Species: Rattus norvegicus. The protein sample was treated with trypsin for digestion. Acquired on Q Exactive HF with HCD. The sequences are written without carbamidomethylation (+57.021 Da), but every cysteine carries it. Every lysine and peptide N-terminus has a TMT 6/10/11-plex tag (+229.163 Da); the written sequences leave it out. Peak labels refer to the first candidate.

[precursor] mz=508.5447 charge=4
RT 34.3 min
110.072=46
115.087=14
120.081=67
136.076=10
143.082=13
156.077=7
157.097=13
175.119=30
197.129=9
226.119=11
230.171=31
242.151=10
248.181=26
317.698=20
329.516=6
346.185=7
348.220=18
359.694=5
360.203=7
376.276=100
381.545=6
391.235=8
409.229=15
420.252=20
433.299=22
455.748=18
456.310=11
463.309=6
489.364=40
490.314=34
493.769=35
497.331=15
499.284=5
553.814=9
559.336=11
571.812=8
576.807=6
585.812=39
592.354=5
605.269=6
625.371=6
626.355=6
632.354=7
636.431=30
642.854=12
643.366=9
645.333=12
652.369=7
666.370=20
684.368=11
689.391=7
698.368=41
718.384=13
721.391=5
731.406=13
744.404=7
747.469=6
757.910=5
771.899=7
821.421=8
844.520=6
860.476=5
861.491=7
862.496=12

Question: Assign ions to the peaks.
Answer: 120.081 (Imm-F), 226.119 (internal-PQ), 230.171 (whole tag), 242.151 (b2-NH3^2), 376.276 (y1), 420.252 (b5^2), 489.364 (y2), 493.769 (b6^2), 576.807 (b8-H2O^2), 585.812 (b8^2), 636.431 (y3), 698.368 (b10^2), 747.469 (y4-NH3), 757.910 (y11-NH3^2), 771.899 (b11^2), 844.520 (y5-NH3)

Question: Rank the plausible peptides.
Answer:
- NREPLM[Oxidation]PSPQFIK - 99%

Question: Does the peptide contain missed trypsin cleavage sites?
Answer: 1 altogether: after R2.

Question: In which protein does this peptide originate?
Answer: Mitochondrial import receptor subunit TOM70 (Tomm70, Q75Q39), residues 248 to 260.

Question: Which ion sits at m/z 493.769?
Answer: m/z 493.769, ion b6^2, the first 6 residues (NREPLM), charge 2+.